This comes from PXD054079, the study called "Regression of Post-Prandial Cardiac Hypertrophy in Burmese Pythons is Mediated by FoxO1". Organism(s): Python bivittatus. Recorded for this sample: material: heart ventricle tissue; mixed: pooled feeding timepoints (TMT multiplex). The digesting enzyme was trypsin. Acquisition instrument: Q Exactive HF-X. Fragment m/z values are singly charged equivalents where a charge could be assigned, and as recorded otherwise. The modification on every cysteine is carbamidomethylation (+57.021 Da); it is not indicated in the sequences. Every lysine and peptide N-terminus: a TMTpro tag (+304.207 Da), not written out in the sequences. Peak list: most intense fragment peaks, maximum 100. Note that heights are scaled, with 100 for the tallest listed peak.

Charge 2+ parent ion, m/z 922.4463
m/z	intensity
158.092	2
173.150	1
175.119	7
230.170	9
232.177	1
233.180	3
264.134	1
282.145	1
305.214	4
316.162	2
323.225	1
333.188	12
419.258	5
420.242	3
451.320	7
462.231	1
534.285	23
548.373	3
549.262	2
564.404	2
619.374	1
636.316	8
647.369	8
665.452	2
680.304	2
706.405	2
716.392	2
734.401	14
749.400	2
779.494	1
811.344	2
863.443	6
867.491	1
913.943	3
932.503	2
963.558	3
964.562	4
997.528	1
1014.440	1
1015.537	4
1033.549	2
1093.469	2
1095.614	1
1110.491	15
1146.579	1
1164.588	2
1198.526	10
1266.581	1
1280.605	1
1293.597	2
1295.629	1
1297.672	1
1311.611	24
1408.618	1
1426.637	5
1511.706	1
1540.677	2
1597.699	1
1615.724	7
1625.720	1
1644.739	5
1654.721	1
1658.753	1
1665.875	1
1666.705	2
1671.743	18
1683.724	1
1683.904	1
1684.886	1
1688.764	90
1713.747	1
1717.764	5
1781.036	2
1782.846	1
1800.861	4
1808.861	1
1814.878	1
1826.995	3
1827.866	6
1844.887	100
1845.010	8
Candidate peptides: {"NDLSPTTMMSEGTR": "99%"}
Theoretical neutral mass: 1842.8776 Da; Share of listed intensity explained: 24%; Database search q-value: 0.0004; Precursor neutral mass: 1842.878 Da
Fragment matches: 158.092 -> y1-NH3, 175.119 -> y1, 305.214 -> intact tag, 316.162 -> y3-NH3, 333.188 -> y3, 419.258 -> b1, 462.231 -> y4, 534.285 -> b2, 549.262 -> y5, 619.374 -> a3, 647.369 -> b3, 680.304 -> y6, 706.405 -> a4, 716.392 -> b4-H2O, 734.401 -> b4, 811.344 -> y7, 932.503 -> b6, 1015.537 -> b7-H2O, 1033.549 -> b7, 1093.469 -> y10-NH3, 1110.491 -> y10, 1146.579 -> b8-H2O, 1164.588 -> b8, 1295.629 -> b9, 1408.618 -> y13-NH3, 1511.706 -> b11